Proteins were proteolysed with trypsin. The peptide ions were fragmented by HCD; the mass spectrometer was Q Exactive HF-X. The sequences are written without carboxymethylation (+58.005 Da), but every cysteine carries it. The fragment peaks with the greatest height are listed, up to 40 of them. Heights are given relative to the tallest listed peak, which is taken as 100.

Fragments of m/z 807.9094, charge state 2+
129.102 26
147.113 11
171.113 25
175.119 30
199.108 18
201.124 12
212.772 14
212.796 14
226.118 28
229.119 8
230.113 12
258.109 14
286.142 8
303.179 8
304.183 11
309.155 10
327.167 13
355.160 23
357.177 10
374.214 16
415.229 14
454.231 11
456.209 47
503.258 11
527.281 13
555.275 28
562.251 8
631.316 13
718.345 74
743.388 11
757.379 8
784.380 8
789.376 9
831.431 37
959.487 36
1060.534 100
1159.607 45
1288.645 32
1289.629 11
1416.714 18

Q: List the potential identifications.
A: {"TPQEVTQISQEAQR": 0.99}

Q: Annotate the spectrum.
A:
175.119: y1
303.179: y2
374.214: y3
503.258: y4
631.316: y5
718.345: y6
831.431: y7
959.487: y8
1060.534: y9
1159.607: y10
1288.645: y11
1416.714: y12
757.379: y13 2+
199.108: b2
327.167: b3
456.209: b4
555.275: b5
784.380: b7
309.155: b3-H2O
171.113: a2
527.281: a5
201.124: internal VT
226.118: internal PQ
229.119: internal EV
230.113: internal TQ
258.109: internal QE
355.160: internal PQE
357.177: internal QEV
454.231: internal PQEV

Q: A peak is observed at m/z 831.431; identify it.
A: m/z 831.431 corresponds to y7, i.e. the last 7 residues (ISQEAQR), charge 1+.